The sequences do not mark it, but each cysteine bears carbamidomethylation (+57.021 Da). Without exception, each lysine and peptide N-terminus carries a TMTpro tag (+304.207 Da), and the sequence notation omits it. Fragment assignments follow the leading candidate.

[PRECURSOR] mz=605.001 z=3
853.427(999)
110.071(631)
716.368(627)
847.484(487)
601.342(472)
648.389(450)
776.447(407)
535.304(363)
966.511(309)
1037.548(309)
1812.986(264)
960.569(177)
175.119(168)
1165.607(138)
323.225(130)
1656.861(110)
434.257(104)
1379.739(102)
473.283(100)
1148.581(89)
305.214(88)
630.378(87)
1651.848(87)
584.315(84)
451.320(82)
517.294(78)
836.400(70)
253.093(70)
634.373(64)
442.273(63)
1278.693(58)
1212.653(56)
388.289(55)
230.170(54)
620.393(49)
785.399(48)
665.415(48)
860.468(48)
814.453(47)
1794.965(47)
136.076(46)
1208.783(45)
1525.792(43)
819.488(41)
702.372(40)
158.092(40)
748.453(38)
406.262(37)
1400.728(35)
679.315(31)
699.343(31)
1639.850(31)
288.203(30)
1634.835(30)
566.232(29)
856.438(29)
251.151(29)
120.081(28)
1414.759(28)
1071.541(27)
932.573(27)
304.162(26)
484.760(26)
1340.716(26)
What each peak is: 175.12 (y1+ +R), 288.20 (y2+ +L), 473.28 (y4+ +GQ), 601.34 (y5+ +Q), 716.37 (y6+ +D), 853.43 (y7+ +H), 966.51 (y8+ +L), 1037.55 (y9+ +A), 1165.61 (y10+ +Q), 1278.69 (y11+ +L), 1379.74 (y12+ +T), 434.26 (b1+ +E), 535.30 (b2+ +T), 648.39 (b3+ +L), 776.45 (b4+ +Q), 847.48 (b5+ +A), 960.57 (b6+ +L), 1212.65 (b8+ +HD), 1340.72 (b9+ +Q), 1525.79 (b11+ +GQ), 158.09 (y1-NH3+), 584.32 (y5-NH3+), 699.34 (y6-NH3+), 836.40 (y7-NH3+), 1148.58 (y10-NH3+), 517.29 (b2-H2O+), 630.38 (b3-H2O+), 406.26 (a1+), 620.39 (a3+), 748.45 (a4+), 819.49 (a5+), 932.57 (a6+), 1812.99 (precursor+), 251.15 (int(LH)), 253.09 (int(HD)), 110.07 (imm. H), 305.21 (cleaved tag)
Suggested sequence: ETLQALHDQGQLR
Confidence: very high
Elemental formula: C71[13C]7H130N22[15N]2O25
Cleavages seen: 11 of 12
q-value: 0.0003
Protein match: Carnosine synthase 1 (Carns1, A0ABK0L9C0)
Stretches of unproven order: G10-Q11

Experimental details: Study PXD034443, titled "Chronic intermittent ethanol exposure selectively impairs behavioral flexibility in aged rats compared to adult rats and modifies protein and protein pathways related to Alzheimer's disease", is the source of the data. The sample comes from Rattus norvegicus. Recorded for this sample: material: hippocampus; time: young adult (8 weeks old at start); tmt mix: ethanol gavage and water gavage rats; fraction: 20. Digestion was done with trypsin. Run on Q Exactive HF.